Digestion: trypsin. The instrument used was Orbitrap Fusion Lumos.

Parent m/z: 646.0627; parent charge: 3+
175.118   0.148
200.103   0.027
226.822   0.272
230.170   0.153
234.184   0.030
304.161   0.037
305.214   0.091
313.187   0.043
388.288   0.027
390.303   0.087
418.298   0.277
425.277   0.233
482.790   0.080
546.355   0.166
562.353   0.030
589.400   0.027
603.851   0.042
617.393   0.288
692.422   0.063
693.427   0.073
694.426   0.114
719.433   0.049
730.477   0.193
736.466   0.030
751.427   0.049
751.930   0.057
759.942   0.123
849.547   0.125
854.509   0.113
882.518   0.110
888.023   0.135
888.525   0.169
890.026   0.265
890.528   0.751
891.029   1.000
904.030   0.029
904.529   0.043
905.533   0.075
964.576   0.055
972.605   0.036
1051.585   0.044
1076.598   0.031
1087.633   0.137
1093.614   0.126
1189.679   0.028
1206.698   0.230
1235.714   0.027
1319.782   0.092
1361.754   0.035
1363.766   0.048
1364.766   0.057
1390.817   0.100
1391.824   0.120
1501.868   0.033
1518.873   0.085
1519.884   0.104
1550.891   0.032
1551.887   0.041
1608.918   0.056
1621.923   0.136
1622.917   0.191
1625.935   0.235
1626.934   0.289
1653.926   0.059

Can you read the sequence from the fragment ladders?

The uncharged mass of the precursor at m/z 646.0627 (3+) is 1935.166 Da.

y series, C-terminal residue first, counted from water plus a proton (19.018):
y1 175.118: +156.100 = R
y2 304.161: +129.043 = E
y3 736.466: +432.305 = K(+304.21)
y4 849.547: +113.081 = L/I
y5 964.576: +115.029 = D
y6 1093.614: +129.038 = E
y7 1206.698: +113.084 = L/I
y8 1319.782: +113.084 = L/I
y9 1390.817: +71.035 = A
y10 1518.873: +128.056 = Q
Subtracting the last y ion from MH+: 417.30 = L/I with the terminal +304.21

Stepping through the b ions from the N-terminus, beginning from a proton (1.007):
b1 418.298: +417.291 = L/I with the terminal +304.21
b2 546.355: +128.057 = Q
b3 617.393: +71.038 = A
b4 730.477: +113.084 = L/I
b6 972.605: +242.128 = a mass that would fit E + L/I
b7 1087.633: +115.028 = D

We match the spectrum to [TMTpro]-IQAIIEDIK[TMTpro]ER, calculated mass 1935.165 Da. The ladders do not distinguish L from I.

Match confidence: 0.99
Fragment annotation:
- y1, 175.118
- y2, 304.161
- intact tag, 305.214
- internal-QAI, 313.187
- a1, 390.303
- b1, 418.298
- y4(2+), 425.277
- y5(2+), 482.790
- b2, 546.355
- a3, 589.400
- y7(2+), 603.851
- b3, 617.393
- y3-17, 719.433
- b4, 730.477
- y3, 736.466
- y10-17(2+), 751.427
- y10-17(2+)+i, 751.930
- y10(2+), 759.942
- y4, 849.547
- y5, 964.576
- b6, 972.605
- y6-17, 1076.598
- b7, 1087.633
- y6, 1093.614
- y7-17, 1189.679
- y7, 1206.698
- y8, 1319.782
- y9, 1390.817
- y9+i, 1391.824
- y10, 1518.873
- y10+i, 1519.884